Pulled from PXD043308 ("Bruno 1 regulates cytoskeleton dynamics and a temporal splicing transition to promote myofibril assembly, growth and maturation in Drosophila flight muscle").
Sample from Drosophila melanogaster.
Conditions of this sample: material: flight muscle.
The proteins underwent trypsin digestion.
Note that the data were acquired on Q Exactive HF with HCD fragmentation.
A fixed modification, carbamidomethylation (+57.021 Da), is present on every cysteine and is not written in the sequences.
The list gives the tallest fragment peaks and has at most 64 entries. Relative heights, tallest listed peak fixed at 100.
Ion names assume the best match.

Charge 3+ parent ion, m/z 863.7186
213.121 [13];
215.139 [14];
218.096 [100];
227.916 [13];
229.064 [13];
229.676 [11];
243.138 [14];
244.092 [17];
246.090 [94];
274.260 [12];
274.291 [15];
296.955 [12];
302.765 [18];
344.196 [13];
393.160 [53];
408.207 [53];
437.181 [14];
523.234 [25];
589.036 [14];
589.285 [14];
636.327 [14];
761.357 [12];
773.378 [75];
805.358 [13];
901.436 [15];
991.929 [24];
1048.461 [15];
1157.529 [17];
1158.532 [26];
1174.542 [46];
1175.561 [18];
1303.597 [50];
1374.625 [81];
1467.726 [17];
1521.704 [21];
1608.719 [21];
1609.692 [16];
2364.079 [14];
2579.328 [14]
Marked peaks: y4 408.207; y5 523.234; y6 636.327; y7 773.378; y8 901.436; y10 1174.542; y11 1303.597; y12 1374.625; y13 1521.704; y13++ 761.357; y14 1608.719; y17++ 991.929; y18++ 1048.461; b2 246.090; b3 393.160; y10-NH3 1157.529; b2-NH3 229.064; b5-H2O 589.285; a2 218.096; TL internal 215.139; NE internal 244.092
Peptide matches:
  NMFTLMNESFAECLQHLDSSSK	99%
Modified residues: only the fixed ones | Calculated monoisotopic mass: 2588.1345 Da | Error: -0.2 ppm | Cleavages seen: 14 of 21 | From protein: Cytochrome P450 9b2 (Cyp9b2, Q9V4I1) | Protein positions: 145-166 | Measured neutral mass: 2588.134 Da | Order not shown by the fragments: N1-M2, M6-E8, C13-L14, S19-K22